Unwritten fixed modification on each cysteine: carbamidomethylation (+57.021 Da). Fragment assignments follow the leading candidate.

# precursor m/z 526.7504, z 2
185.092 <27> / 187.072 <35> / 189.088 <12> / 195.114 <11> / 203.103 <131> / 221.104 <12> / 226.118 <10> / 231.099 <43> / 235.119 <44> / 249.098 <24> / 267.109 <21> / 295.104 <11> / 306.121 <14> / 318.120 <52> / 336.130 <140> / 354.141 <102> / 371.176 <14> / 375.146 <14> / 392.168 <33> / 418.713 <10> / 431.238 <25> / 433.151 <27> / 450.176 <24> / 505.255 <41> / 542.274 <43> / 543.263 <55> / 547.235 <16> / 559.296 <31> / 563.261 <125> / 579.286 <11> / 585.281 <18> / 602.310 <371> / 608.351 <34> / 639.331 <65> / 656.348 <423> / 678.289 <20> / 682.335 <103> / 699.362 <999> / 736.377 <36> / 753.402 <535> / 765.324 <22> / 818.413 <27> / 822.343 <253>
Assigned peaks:
392.168 → y3+
505.255 → y4+
602.310 → y5+
699.362 → y6+
418.713 → y7++
354.141 → b3+
375.146 → y3-NH3+
585.281 → y5-NH3+
682.335 → y6-NH3+
336.130 → b3-H2O+
189.088 → a2+
195.114 → int. PP
235.119 → int. HP
249.098 → int. EH-H2O
267.109 → int. EH
371.176 → int. PLC
First choice: SEHPPLCGR, 0.99
Mods: only the fixed ones
Molecular formula: C43H69N15O14S
Share of listed intensity explained: 48%
Backbone bonds with an ion: 5 of 8
Protein: Splicing factor 3B subunit 3 (SF3B3, Q15393)
Position in protein: 1150-1158
Protein's organism: Homo sapiens
Order taken from the database: S1-E2, C7-R9

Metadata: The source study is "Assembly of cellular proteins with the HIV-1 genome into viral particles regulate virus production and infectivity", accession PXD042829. The biological material was derived from Homo sapiens. Sample conditions: strain: SupT1; material: whole-cell lysate; dataset: whole-cell proteome. Protease used: trypsin. Run on Q Exactive. Fragment peaks have been charge-reduced to 1+ wherever their charge could be determined.